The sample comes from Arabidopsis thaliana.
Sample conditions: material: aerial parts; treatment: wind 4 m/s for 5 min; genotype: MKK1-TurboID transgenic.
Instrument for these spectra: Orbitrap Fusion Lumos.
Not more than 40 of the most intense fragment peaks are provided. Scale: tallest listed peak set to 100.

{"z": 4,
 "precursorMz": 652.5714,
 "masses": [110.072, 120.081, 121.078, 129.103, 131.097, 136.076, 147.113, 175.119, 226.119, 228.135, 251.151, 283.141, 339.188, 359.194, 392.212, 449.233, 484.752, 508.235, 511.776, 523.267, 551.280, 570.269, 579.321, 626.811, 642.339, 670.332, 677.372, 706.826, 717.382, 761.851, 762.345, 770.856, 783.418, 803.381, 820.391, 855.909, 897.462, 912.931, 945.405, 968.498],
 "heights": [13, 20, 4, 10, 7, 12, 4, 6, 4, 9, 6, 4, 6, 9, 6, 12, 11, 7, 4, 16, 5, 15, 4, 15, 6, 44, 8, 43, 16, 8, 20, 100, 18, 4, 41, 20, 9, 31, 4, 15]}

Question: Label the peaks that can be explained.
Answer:
| m/z | ion |
|---|---|
| 175.12 | y1 |
| 551.28 | y5 |
| 570.27 | y10^2 |
| 626.81 | y11^2 |
| 706.83 | y12^2 |
| 770.86 | y13^2 |
| 820.39 | y14^2 |
| 855.91 | y15^2 |
| 912.93 | y16^2 |
| 251.15 | b2 |
| 523.27 | b6 |
| 670.33 | b7 |
| 783.42 | b8 |
| 392.21 | b8^2 |
| 897.46 | b9 |
| 449.23 | b9^2 |
| 968.50 | b10 |
| 484.75 | b10^2 |
| 761.85 | y13-18^2 |
| 762.35 | y13-17^2 |
| 642.34 | a7 |
| 228.14 | LN internal |
| 110.07 | Imm-H |
| 120.08 | Imm-F |

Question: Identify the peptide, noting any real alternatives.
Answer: IHGGSAFLNAVQC(+57.02)ISSREESTSTR (confidence 99%)

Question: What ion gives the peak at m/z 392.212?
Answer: mz=392.212; ion=b8^2; description=the first 8 residues (IHGGSAFL), charge 2+

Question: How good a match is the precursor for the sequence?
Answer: +2.2 ppm, based on a calculated m/z of 652.5700.